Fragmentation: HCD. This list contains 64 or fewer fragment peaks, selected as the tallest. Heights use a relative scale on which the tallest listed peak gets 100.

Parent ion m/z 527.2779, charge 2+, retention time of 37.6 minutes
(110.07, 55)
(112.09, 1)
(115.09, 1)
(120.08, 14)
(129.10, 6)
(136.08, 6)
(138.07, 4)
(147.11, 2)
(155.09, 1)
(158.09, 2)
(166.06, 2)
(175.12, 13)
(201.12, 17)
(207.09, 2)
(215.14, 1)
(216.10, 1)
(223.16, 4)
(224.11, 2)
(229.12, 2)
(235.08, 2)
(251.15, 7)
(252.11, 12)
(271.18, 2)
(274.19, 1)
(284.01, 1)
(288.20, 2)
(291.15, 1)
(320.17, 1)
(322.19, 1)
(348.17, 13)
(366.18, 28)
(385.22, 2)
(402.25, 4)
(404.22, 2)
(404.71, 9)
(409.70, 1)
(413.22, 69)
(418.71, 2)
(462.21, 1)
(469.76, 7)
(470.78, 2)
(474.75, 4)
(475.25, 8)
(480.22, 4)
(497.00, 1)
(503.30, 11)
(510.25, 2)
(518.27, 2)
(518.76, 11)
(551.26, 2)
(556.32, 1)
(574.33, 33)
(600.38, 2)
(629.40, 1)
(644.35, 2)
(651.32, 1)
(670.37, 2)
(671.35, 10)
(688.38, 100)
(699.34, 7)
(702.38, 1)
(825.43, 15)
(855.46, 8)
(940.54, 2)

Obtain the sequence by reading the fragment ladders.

Given a precursor m/z of 527.2779 and a charge of 2+, the neutral mass equals 1052.541 Da.

From a start of water plus a proton (19.018), the y ions read from the C-terminal end:
y1 175.12: +156.10 = R
y2 288.20: +113.08 = L/I
y3 402.25: +114.05 = N
y4 503.30: +101.05 = T
y5 574.33: +71.03 = A
y6 688.38: +114.05 = N
y7 825.43: +137.05 = H
What is left from the last y ion to MH+: 228.12 = a mass that would fit D + L/I, or E + V

b ladder, read from the N-terminal end, beginning with a proton (1.007):
b2 229.12: +228.11 = a mass that would fit D + L/I, or E + V, or M + P
b3 366.18: +137.06 = H
b4 480.22: +114.04 = N
b5 551.26: +71.04 = A

These steps get as far as (228.11 Da)HNATNLR, leaving the gaps open. L = Leu or Ile.

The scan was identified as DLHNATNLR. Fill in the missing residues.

228.11: DL, 228.111 by calculation
Peptide mass: 1052.536 Da (calculated).

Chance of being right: 99%
Explained peaks:
* 688.38 = y6
* 413.22 = y7^2+
* 110.07 = immonium H
* 574.33 = y5
* 366.18 = b3
* 201.12 = a2
* 825.43 = y7
* 175.12 = y1
* 348.17 = b3-H2O
* 252.11 = int HN
* 518.76 = precursor-NH3^2+
* 503.30 = y4
* 671.35 = y6-NH3
* 404.71 = y7-NH3^2+
* 469.76 = y8^2+
* 251.15 = int LH
* 480.22 = b4
* 402.25 = y3
* 223.16 = int LH-CO
* 288.20 = y2
* 229.12 = b2
* 518.27 = precursor-H2O^2+
* 404.22 = y7-H2O^2+
* 271.18 = y2-NH3
* 670.37 = y6-H2O
* 158.09 = y1-NH3
* 224.11 = int HN-CO
* 385.22 = y3-NH3
* 551.26 = b5
* 556.32 = y5-H2O
* 216.10 = int TN
* 462.21 = b4-H2O
* 112.09 = immonium R-NH3